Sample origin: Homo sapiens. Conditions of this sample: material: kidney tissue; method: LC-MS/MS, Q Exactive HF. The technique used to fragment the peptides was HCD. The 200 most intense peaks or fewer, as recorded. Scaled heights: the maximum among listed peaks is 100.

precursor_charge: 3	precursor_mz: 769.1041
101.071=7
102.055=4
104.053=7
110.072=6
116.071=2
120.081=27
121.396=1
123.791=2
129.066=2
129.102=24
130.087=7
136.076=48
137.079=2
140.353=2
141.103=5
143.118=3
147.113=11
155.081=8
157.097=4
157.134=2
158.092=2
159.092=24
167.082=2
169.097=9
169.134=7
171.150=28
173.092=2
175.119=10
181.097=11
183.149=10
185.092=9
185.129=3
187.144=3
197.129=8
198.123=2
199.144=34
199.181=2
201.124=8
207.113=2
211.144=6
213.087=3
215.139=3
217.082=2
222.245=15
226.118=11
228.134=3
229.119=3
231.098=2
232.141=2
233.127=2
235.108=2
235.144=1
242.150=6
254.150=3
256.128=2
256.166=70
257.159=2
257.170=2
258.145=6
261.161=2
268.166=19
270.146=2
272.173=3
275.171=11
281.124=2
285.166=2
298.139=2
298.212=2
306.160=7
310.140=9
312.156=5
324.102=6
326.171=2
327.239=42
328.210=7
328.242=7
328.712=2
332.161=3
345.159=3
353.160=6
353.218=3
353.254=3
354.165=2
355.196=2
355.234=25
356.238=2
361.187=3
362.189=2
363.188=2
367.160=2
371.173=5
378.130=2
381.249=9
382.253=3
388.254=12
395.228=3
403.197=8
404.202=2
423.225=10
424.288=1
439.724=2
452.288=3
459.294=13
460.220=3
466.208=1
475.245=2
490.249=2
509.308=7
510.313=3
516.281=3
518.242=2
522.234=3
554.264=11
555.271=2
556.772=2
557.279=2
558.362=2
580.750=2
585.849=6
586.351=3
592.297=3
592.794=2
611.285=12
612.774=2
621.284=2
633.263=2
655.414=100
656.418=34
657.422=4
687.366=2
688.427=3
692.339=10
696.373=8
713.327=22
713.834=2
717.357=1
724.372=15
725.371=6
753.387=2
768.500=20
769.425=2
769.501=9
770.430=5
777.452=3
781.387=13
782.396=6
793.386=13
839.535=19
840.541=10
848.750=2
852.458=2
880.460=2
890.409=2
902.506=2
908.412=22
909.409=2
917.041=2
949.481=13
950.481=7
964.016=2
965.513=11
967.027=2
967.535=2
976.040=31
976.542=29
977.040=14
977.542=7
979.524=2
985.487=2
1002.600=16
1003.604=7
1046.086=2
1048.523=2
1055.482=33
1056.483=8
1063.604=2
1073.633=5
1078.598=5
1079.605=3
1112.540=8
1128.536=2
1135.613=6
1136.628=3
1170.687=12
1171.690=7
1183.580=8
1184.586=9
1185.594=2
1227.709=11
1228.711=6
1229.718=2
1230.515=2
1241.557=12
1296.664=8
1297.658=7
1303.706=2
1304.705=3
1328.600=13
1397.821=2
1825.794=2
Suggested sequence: VVGVPPDIMGIGPAYAIPVALQK
Confidence in the match: 99%
Could also be: -
Molecular formula: C108H177N25O28S
Calculated monoisotopic mass: 2304.2916 Da
Precursor error: -0.5 ppm
Protein match: 3-ketoacyl-CoA thiolase, peroxisomal (ACAA1, P09110)
Position in protein: 309-331
Protein's organism: Homo sapiens
Precursor neutral mass: 2304.290 Da
Fragment annotation:
147.113: y1
275.171: y2
388.254: y3
459.294: y4
558.362: y5
655.414: y6
328.210: y6(2+)
839.535: y8
1002.600: y9
1073.633: y10
1170.687: y11
585.849: y11(2+)
1227.709: y12
1397.821: y14
976.040: y19(2+)
199.144: b2
256.166: b3
355.234: b4
452.288: b5
777.452: b8
965.513: b10
1078.598: b11
1135.613: b12
1303.706: b14
129.102: y1-H2O
130.087: y1-NH3
257.159: y2-H2O
258.145: y2-NH3
967.027: y19-H2O(2+)
171.150: a2
327.239: a4
141.103: internal PA-CO
155.081: internal GP
157.097: internal VG
157.134: internal AI-CO
169.097: internal PA
169.134: internal VP-CO
183.149: internal IP-CO
185.092: internal PD-CO
185.129: internal AI
197.129: internal VP
201.124: internal DI-CO
207.113: internal AY-CO
211.144: internal IP
213.087: internal PD
226.118: internal GPA
228.134: internal GIG
229.119: internal DI
235.108: internal AY
242.150: internal LQ
254.150: internal GVP
268.166: internal IGP
310.140: internal PPD
326.171: internal PDI
332.161: internal PAY
353.218: internal VGVP
381.249: internal AIPV
403.197: internal PAYA
423.225: internal PPDI
509.308: internal PVALQ
516.281: internal PAYAI
554.264: internal PPDIM
611.285: internal PPDIMG
101.071: imm(Q)
104.053: imm(M)
136.076: imm(Y)
137.079: imm(Y) iso1
257.170: b3 iso1
328.242: a4 iso1
328.712: y6(2+) iso1
356.238: b4 iso1
382.253: internal AIPV iso1
404.202: internal PAYA iso1
510.313: internal PVALQ iso1
555.271: internal PPDIM iso1
586.351: y11(2+) iso1
656.418: y6 iso1
657.422: y6 iso2
840.541: y8 iso1
967.535: y19-H2O(2+) iso1
976.542: y19(2+) iso1
977.040: y19(2+) iso2
977.542: y19(2+) iso3
1003.604: y9 iso1
1079.605: b11 iso1
1171.690: y11 iso1
1228.711: y12 iso1
1229.718: y12 iso2
1304.705: b14 iso1